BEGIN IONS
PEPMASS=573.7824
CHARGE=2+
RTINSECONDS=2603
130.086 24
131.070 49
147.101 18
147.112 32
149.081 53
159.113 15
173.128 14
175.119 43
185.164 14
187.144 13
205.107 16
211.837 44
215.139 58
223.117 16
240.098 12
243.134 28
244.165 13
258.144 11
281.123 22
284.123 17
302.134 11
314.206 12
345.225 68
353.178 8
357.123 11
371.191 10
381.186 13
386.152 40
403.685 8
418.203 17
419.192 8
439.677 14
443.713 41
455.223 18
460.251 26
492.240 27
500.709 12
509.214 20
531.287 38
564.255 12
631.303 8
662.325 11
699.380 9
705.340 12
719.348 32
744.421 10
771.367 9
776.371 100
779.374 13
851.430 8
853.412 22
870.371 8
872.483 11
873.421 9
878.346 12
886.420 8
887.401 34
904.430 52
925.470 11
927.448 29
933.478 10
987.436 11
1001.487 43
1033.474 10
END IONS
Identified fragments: 175.119 = y1 +R; 345.225 = y3 +GL; 460.251 = y4 +D; 531.287 = y5 +A; 662.325 = y6 +M; 719.348 = y7 +G; 776.371 = y8 +G; 904.430 = y9 +Q; 1033.474 = y10 +E; 243.134 = b2 +LE; 371.191 = b3 +Q; 886.420 = y9-H2O; 887.401 = y9-NH3; 443.713 = y9-H2O^2; 353.178 = b3-H2O; 215.139 = a2
Assignment: LEQGGMADGLR (prob. 99%)
PTMs: none; Chemical formula: C46H79N15O17S; Mass error: +0.3 ppm; Organism: Mus musculus; Measured neutral mass: 1145.550 Da; Order not fixed by the main ion series: G9-L10

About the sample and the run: Material from Mus musculus was analysed. Sample details: strain: AML12; material: hepatocyte cell line cells; genotype: doxycycline-inducible Uhrf2-BioID; treatment: doxycycline + MG-132; dose: doxycycline 10 ug/ml, MG-132 5 uM; medium: DMEM, 10% FBS, 1% penicillin/streptomycin, 50 uM biotin; extract: streptavidin pull-down of biotinylated proteins. Peptides were produced with trypsin as the protease. Data acquired on Q Exactive HF.